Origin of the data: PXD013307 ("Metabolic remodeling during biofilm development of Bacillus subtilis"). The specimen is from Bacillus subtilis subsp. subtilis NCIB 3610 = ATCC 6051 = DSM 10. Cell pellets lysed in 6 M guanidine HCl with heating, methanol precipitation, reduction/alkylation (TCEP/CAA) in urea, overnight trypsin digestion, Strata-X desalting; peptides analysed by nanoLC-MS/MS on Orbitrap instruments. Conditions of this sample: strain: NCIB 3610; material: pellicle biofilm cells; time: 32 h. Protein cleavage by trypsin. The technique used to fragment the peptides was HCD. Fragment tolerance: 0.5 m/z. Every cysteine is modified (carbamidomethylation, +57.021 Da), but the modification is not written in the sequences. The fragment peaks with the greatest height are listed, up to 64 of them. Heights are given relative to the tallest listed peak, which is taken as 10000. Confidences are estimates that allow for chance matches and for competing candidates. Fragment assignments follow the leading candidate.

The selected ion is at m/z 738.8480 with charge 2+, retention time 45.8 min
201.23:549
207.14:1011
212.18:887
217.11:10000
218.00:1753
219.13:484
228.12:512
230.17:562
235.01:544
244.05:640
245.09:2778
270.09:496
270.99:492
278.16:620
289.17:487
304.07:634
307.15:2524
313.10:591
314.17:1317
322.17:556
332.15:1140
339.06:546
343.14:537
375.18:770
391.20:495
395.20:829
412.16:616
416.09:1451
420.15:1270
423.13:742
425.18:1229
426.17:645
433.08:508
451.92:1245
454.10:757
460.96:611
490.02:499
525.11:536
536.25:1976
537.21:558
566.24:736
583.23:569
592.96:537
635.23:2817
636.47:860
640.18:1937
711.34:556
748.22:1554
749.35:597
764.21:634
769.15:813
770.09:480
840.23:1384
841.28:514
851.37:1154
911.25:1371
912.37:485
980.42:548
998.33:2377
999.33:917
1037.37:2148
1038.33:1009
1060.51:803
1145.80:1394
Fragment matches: 307.15 y2 +CK, 420.15 y3 +I, 583.23 y4 +Y, 640.18 y5 +G, 769.15 y6 +E, 840.23 y7 +A, 911.25 y8 +A, 998.33 y9 +S, 245.09 b2 +MI, 332.15 b3 +S, 289.17 y2-H2O, 980.42 y9-H2O, 314.17 b3-H2O, 217.11 a2, 304.07 a3, 770.09 y6 iso1, 841.28 y7 iso1, 912.37 y8 iso1, 999.33 y9 iso1
Top hit: MISFSAAEGYICK (very high, 99%)
Modifications: only the fixed ones
Monoisotopic mass: 1475.6789 Da
Error: +1.7 ppm
Explained intensity: 45%
Protein: Putative rRNA methyltransferase YqxC (yqxC, P19672)
Species: Bacillus subtilis
Order not shown by the fragments: M1-I2, C12-K13